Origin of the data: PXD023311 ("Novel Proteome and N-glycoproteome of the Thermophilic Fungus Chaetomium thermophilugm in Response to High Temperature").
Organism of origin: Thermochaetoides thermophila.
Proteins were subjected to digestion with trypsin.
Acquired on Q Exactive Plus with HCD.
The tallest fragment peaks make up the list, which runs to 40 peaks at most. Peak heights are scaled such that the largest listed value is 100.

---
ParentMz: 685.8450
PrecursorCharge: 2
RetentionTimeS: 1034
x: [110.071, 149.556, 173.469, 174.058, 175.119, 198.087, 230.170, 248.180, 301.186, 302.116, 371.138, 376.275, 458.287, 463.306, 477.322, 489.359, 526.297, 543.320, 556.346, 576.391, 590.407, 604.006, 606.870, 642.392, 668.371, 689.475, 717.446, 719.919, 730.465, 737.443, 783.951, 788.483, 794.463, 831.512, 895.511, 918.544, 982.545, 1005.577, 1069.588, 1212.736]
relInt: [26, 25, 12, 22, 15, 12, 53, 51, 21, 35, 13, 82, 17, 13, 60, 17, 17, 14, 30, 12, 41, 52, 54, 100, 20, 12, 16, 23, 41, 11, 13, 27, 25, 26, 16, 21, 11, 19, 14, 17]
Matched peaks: 376.275 y1, 477.322 y2, 590.407 y3, 737.443 y4, 794.463 y5, 895.511 y6, 982.545 y7, 174.058 b1, 302.116 b2, 730.465 y5-64, 831.512 y6-64, 918.544 y7-64, 1005.577 y8-64, 371.138 b3-18, 230.170 whole tag
Interpretation: [Acetyl]-MQSSTGM[Oxidation]LTK[TMT6plex] (confidence 99%)
Modified residues: acetylation on the N-terminus, oxidation on M7 and a TMT 6/10/11-plex tag on K10 | Molecular formula: C53[13C]4H100N13[15N]O20S2 | Monoisotopic mass: 1369.6784 Da | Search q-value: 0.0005 | Species: Chaetomium thermophilum | Residues whose order the peaks leave open: none